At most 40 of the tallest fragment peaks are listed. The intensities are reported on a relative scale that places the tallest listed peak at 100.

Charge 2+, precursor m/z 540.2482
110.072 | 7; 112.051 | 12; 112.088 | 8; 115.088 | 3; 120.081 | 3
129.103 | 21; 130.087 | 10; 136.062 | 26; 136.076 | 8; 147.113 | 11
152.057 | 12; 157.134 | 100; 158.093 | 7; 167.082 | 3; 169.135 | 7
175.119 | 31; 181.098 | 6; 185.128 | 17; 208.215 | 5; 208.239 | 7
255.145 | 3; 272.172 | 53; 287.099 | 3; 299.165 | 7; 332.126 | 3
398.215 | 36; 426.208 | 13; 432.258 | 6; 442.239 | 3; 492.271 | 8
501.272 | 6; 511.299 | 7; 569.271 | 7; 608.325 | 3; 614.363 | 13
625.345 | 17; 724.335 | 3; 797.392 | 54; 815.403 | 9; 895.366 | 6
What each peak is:
112.088	R-NH3 immonium
157.134	a2
158.093	y1-NH3
175.119	y1
185.128	b2
255.145	y2-NH3
272.172	y2
287.099	int. GDN
398.215	y4-H3PO4
511.299	y5-H3PO4
625.345	y6-H3PO4
797.392	y8-H3PO4
895.366	y8
Likeliest peptide: AIGDNLGS(ph)PR 99%
Mods: phosphorylation on S8 | Molecular formula: C41H71N14O18P | Precursor error: +0.9 ppm | Intensity explained: 60% | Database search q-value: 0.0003

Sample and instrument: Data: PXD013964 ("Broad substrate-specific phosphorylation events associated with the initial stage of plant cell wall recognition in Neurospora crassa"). Sample from Neurospora crassa. Sample conditions: strain: FGSC 2489; genotype: wild type; medium: Vogel's salts, pre-grown on 2% sucrose; treatment: D-galacturonic acid + L-rhamnose; dose: 1 mM each; time: 2 minute; extract: IMAC phosphopeptide enrichment. Protein digestion was performed with trypsin. What were the spectra measured on? Q Exactive.